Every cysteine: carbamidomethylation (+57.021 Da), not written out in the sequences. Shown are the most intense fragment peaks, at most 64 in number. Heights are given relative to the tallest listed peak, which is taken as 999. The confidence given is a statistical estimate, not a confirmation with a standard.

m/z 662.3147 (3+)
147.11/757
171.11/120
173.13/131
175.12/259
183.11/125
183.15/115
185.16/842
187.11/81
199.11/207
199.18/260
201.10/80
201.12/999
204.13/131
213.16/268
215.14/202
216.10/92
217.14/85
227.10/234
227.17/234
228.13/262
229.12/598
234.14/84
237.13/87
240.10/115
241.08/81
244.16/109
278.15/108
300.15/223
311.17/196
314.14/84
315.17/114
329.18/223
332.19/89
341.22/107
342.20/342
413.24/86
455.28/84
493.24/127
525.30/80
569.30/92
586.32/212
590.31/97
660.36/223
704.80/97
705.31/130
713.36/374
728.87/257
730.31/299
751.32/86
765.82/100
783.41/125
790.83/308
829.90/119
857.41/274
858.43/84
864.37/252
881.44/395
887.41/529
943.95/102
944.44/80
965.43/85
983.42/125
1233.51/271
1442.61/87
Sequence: DIILAPESCEGSPSSAHSK
Confidence in the match: 0.99
Modifications: only the fixed ones
Molecular formula: C82H133N23O32S
Theoretical neutral mass: 1983.9208 Da
Precursor mass error: +0.8 ppm
Bond coverage: 9 of 18
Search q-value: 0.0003
Observed mass: 1983.922 Da
Fragment matches:
mz,ion
201.12,a2
147.11,y1
229.12,b2
713.36,y7
342.20,b3
730.31,y14^2+
857.41,y9
1233.51,y12
765.82,y15^2+
314.14,internal-PES
455.28,b4
234.14,y2

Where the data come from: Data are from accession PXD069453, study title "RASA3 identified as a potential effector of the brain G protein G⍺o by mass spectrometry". Biological source: Mus musculus. The study asks whether activated Gαo directly binds effector proteins in the brain. Gαo complexes were immunopurified from mouse brain lysates pretreated with GDP or GTPγS, with control IgG immunoprecipitations as negative controls, in triplicate, and analysed by LC-MS/MS to find proteins enriched with active Gαo. The digest was prepared with trypsin. MS2 spectra: HCD, acquired on Q Exactive Plus.